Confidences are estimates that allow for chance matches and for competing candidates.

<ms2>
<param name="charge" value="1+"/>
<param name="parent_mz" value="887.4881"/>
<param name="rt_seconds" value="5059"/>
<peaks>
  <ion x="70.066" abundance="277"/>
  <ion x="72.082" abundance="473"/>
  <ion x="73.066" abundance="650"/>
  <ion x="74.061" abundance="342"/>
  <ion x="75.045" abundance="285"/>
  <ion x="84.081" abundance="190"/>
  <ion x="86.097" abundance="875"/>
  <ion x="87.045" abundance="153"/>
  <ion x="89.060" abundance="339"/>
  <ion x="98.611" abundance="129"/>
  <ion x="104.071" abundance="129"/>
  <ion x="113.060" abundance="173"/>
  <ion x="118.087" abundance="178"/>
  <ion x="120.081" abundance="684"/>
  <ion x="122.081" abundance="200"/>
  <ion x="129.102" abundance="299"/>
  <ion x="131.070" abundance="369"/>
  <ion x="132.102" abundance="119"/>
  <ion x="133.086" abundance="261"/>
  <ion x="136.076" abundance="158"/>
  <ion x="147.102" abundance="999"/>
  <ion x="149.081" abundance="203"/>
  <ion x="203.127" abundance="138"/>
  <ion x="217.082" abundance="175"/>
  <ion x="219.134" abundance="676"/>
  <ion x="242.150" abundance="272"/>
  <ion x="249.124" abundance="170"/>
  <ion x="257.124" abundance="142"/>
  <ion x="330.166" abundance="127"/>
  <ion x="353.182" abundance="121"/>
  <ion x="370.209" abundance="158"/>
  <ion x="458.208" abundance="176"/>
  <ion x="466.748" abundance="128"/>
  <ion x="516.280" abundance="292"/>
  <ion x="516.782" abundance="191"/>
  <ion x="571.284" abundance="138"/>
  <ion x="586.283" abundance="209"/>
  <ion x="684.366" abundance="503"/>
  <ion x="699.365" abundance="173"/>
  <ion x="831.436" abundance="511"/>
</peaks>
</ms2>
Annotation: y1 (132.102); b2 (217.082); b3 (330.166); b5 (586.283); b6 (699.365); imm(L/I) (86.097)
Likeliest peptide: SELQQLGL
Confidence: 90%
Modified residues: none
Chemical formula: C38H66N10O14
Monoisotopic mass: 886.4760 Da
Precursor error: +5.4 ppm
Explained intensity: 14%
Measured neutral mass: 886.481 Da

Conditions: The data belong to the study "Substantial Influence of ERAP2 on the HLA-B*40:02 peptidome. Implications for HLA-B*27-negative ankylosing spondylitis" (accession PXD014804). The sample analysed here came from Homo sapiens. The sample: strain: HMy2.C1R transfected with HLA-B*40:02; material: B lymphoblastoid cells; extract: HLA class I-bound peptides (W6/32 immunoaffinity, acid elution). Proteolytic digestion was not part of the sample preparation. Fragmentation was carried out by HCD, with Q Exactive as the instrument.